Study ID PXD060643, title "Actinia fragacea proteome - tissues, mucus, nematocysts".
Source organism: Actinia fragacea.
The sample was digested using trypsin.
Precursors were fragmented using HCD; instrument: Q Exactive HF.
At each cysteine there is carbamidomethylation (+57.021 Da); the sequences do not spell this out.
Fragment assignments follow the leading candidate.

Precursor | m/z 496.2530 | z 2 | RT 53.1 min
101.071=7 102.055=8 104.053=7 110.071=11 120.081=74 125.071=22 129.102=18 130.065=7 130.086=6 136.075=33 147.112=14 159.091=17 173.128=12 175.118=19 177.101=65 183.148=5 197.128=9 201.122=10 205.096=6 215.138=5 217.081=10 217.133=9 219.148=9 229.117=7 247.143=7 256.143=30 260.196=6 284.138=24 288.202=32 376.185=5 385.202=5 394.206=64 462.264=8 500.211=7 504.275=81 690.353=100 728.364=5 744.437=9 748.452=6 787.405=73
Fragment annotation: 175.118 = y1 +R, 288.202 = y2 +I, 504.275 = y4 +SE, 690.353 = y5 +W, 787.405 = y6 +P, 394.206 = y6 2+, 205.096 = b2 +GF, 385.202 = y6-H2O 2+, 284.138 = b3-H2O, 177.101 = a2, 217.081 = SE internal, 500.211 = PWSE internal, 102.055 = imm E, 120.081 = imm F, 159.091 = imm W
Likeliest peptide: GFPWSEIR
Conf.: 99%
Modified residues: none
Formula: C47H66N12O12
Monoisotopic mass: 990.4923 Da
Precursor mass error: -0.9 ppm
Share of listed intensity explained: 69%
Cleavages seen: 5 of 7
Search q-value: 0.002
Measured neutral mass: 990.491 Da
Specificity: one end was not made by the enzyme
Residues whose order the peaks leave open: G1-F2, S5-E6